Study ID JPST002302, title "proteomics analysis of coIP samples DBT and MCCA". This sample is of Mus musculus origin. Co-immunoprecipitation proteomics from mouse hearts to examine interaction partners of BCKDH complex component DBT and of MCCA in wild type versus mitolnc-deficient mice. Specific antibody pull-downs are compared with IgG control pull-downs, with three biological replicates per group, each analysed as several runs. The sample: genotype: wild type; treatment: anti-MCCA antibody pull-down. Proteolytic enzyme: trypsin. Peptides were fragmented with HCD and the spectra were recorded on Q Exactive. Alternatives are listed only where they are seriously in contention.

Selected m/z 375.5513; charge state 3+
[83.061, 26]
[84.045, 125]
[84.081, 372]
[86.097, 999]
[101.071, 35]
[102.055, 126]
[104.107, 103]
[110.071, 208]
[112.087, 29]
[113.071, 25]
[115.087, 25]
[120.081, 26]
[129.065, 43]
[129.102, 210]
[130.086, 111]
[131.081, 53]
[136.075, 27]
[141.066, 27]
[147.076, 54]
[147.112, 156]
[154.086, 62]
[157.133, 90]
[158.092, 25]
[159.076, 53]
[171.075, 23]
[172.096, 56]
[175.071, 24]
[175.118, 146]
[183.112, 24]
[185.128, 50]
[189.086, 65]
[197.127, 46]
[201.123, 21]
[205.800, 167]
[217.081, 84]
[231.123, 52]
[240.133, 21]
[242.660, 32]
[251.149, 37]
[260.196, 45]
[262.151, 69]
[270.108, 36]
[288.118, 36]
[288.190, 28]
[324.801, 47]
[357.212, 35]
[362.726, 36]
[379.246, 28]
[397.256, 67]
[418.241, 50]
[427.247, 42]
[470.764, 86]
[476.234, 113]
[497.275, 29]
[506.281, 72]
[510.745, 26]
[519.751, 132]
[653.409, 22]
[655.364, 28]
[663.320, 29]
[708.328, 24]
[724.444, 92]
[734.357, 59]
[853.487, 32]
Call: IASEAQKHLK (prob. 0.99)
Molecular formula: C49H85N15O15
Calculated monoisotopic mass: 1123.6350 Da
Precursor mass error: -2.6 ppm
Backbone bonds with an ion: 8 of 9
Observed mass: 1123.632 Da
Order not shown by the fragments: Q6-K7
Peaks accounted for: 86.097 imm(L/I), 84.081 imm(K-17), 129.102 y1-18, 110.071 imm(H), 147.112 y1, 102.055 imm(E), 84.045 imm(E-18), 130.086 y1-17, 724.444 y6, 157.133 a2, 470.764 y8^2, 217.081 internal-SE, 506.281 y9^2, 397.256 y3, 189.086 internal-SE-28, 159.076 internal-AS, 131.081 internal-AS-28, 418.241 y7-18^2, 185.128 b2, 260.196 y2, 427.247 y7^2, 251.149 internal-HL, 362.726 y6^2, 288.118 internal-ASE, 270.108 internal-ASE-18, 101.071 imm(Q), 853.487 y7, 497.275 y9-18^2, 379.246 y3-18, 141.066 internal-AS-18, 653.409 y5